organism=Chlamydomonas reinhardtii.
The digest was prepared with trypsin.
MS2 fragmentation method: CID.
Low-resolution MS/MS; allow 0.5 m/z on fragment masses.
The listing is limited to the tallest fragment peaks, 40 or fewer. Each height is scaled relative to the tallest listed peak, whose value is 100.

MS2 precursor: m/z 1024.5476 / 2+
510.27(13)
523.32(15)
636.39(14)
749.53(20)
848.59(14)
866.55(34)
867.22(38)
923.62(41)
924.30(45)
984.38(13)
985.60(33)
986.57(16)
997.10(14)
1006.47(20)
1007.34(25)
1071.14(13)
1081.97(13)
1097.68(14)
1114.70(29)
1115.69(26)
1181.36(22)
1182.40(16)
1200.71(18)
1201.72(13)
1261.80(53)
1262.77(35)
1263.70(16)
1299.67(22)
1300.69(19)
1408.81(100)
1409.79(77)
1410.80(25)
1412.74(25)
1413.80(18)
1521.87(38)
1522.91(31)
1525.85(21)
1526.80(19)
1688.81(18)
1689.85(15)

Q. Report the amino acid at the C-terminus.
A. Lysine, symbol K.

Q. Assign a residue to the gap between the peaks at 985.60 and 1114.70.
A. The residue matching the gap of 129.10 is glutamate (E), residue mass 129.04.

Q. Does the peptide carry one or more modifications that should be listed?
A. No modifications to list.

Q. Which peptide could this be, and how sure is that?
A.
1. SDNPIIFFEHVLLYNVK: 99%

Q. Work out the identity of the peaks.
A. 510.27 -> b5-NH3, 523.32 -> y4, 636.39 -> y5, 749.53 -> y6, 848.59 -> y7, 866.55 -> y14 2+, 923.62 -> y15 2+, 985.60 -> y8, 986.57 -> y8 isotope, 1097.68 -> y9-NH3, 1114.70 -> y9, 1115.69 -> y9 isotope, 1200.71 -> b10, 1201.72 -> b10 isotope, 1261.80 -> y10, 1262.77 -> y10 isotope, 1299.67 -> b11, 1300.69 -> b11 isotope, 1408.81 -> y11, 1409.79 -> y11 isotope, 1412.74 -> b12, 1413.80 -> b12 isotope, 1521.87 -> y12, 1522.91 -> y12 isotope, 1525.85 -> b13, 1526.80 -> b13 isotope, 1688.81 -> b14, 1689.85 -> b14 isotope